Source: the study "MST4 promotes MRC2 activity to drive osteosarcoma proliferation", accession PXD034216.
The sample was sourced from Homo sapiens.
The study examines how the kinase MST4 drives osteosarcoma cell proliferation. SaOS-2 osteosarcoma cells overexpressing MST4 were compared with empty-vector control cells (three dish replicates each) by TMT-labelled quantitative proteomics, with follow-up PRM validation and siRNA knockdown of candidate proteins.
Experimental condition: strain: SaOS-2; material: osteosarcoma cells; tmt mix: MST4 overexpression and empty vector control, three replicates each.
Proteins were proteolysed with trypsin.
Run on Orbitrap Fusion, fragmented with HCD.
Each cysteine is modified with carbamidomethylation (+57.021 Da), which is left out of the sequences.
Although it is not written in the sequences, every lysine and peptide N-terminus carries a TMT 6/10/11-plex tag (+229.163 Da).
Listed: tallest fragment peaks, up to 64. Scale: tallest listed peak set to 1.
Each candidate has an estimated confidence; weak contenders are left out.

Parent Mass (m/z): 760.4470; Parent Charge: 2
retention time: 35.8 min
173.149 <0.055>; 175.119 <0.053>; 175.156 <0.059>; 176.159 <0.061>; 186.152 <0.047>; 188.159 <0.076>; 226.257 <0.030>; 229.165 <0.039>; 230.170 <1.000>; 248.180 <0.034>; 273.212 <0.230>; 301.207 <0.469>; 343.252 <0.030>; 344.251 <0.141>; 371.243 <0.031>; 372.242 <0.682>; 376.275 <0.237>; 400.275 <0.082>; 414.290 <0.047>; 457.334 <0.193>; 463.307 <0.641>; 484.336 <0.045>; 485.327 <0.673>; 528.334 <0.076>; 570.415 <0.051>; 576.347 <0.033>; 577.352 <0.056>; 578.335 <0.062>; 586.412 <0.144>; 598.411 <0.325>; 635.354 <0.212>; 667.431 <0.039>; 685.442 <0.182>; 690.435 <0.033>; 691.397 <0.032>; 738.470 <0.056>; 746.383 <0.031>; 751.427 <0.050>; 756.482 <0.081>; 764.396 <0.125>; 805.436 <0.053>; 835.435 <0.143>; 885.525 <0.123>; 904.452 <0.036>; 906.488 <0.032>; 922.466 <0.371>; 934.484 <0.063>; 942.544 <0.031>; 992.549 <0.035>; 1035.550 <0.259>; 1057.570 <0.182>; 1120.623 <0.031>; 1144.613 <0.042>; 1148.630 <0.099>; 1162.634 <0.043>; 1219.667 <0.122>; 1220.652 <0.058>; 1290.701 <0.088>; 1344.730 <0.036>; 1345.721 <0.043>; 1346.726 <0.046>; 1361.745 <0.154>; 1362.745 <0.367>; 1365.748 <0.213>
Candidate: AVQYNEPLK
Probability correct: 90%
Mods: only the fixed ones
Elemental formula: C64[13C]8H116N14[15N]2O19
Matched intensity: 27%
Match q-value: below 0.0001
Taxon: Homo sapiens
Measured neutral mass: 1518.879 Da
Fragment matches:
- cleaved tag, 230.170
- b1, 301.207
- y1, 376.275
- a1, 273.212
- y3, 586.412
- b2, 400.275
- b3, 528.334
- b6, 934.484
- b5, 805.436
- b8, 1144.613
- y6, 992.549
- b4, 691.397
- a6, 906.488
- y7, 1120.623
Likely co-fragmented peptide: AAIISAEGDSK, 2+, precursor 760.44. Ions: b2 372.242, y2 463.307, b3 485.327, y3 578.335, b4 598.411, y4 635.354, b5 685.442, b6 756.482, y5 764.396, y6 835.435, b7 885.525, y7 922.466, b8 942.544, y8 1035.550, b9 1057.570, y9 1148.630, y10 1219.667